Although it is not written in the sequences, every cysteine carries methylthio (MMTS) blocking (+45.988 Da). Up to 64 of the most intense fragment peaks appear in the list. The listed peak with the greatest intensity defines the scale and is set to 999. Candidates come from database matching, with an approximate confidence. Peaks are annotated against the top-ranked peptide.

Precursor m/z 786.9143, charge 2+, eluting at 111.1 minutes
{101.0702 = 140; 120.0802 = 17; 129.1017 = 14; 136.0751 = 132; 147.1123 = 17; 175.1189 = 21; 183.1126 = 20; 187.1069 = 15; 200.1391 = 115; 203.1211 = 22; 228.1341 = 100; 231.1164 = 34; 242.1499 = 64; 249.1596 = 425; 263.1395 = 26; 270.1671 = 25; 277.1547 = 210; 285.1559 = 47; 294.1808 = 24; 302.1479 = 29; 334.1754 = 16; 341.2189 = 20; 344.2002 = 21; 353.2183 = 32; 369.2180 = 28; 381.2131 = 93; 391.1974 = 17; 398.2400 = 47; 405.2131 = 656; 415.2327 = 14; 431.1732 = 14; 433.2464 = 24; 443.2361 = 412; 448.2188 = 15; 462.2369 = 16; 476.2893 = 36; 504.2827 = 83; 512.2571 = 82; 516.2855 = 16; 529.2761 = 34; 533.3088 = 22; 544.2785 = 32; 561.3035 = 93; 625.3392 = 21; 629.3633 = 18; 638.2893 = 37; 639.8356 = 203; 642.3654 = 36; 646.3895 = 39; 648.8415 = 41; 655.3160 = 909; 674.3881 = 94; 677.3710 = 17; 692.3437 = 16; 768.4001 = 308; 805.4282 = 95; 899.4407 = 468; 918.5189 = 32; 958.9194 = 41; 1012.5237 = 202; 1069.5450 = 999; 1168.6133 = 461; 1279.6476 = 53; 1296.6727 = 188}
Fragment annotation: 175.1189 y_1 +R | 443.2361 y_4 +GPN | 655.3160 y_6 +PD | 768.4001 y_7 +I | 899.4407 y_8 +M | 1012.5237 y_9 +L | 1069.5450 y_10 +G | 1168.6133 y_11 +V | 1296.6727 y_12 +Q | 648.8415 y_12++ | 277.1547 b_2 +YI | 405.2131 b_3 +Q | 504.2827 b_4 +V | 561.3035 b_5 +G | 674.3881 b_6 +L | 805.4282 b_7 +M | 918.5189 b_8 +I | 638.2893 y_6-NH3 | 1279.6476 y_12-NH3 | 639.8356 y_12-H2O++ | 544.2785 b_5-NH3 | 249.1596 a_2 | 476.2893 a_4 | 533.3088 a_5 | 646.3895 a_6 | 200.1391 internal QV-CO | 228.1341 internal QV | 242.1499 internal IQ | 285.1559 internal QVG | 341.2189 internal IQV | 398.2400 internal IQVG | 101.0702 Q immonium | 136.0751 Y immonium
Best match: YIQVGLMIPDGPNR
P(correct): 99%
Elemental formula: C70H113N19O20S
Calculated mass: 1571.8130 Da
Share of listed intensity explained: 89%
Protein match: C-type lectin domain-containing protein (HPBE_LOCUS14505, A0A3P7ZD72)
Position in protein: 185-198
Neutral mass: 1571.814 Da
Order not shown by the fragments: Y1-I2, P9-D10, G11-N13

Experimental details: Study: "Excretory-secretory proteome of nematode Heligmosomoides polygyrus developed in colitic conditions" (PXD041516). Species sampled: Heligmosomoides polygyrus bakeri. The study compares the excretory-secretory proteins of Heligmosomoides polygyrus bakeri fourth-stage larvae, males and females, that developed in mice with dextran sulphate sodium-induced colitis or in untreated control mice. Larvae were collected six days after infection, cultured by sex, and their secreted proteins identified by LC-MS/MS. Recorded for this sample: material: excretory-secretory products; time: L4 stage (6 days post infection). The peptides result from digestion with trypsin. These spectra were measured on LTQ Orbitrap Elite.